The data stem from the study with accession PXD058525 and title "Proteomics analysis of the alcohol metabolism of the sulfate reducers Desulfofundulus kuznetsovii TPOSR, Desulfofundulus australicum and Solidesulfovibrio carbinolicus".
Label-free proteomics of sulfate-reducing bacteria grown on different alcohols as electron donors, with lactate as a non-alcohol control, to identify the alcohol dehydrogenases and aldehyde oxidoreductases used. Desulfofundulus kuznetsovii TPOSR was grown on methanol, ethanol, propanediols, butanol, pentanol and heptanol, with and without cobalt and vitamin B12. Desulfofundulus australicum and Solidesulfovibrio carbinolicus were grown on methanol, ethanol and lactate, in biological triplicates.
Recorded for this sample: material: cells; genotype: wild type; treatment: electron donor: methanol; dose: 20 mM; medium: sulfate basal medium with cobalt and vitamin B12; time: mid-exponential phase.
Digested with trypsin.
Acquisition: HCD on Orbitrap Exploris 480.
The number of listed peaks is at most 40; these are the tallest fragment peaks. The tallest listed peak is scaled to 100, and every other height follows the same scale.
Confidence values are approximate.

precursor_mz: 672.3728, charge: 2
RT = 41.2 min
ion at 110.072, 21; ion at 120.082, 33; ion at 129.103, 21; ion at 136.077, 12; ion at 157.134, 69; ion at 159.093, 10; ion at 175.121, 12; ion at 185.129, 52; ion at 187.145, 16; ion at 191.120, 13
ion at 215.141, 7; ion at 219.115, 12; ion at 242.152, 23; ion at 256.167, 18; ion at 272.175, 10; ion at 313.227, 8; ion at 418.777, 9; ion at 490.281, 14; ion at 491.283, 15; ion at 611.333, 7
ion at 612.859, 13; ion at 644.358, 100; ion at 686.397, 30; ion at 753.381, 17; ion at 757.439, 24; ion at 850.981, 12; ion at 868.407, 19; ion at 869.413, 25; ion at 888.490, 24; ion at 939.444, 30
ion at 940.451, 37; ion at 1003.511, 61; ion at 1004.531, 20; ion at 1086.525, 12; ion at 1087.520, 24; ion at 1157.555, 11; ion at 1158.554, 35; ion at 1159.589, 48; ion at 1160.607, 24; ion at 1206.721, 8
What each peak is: a2 = 157.134 | y1 = 175.121 | b2 = 185.129 | b3 = 242.152 | y6 = 644.358 | y7 = 757.439 | y8 = 888.490 | y9 = 1003.511 | y11 = 1159.589
Top hit: AIGVDMLPAMLGR
Posterior probability: 0.90
Elemental formula: C58H102N16O16S2
Error: +15.6 ppm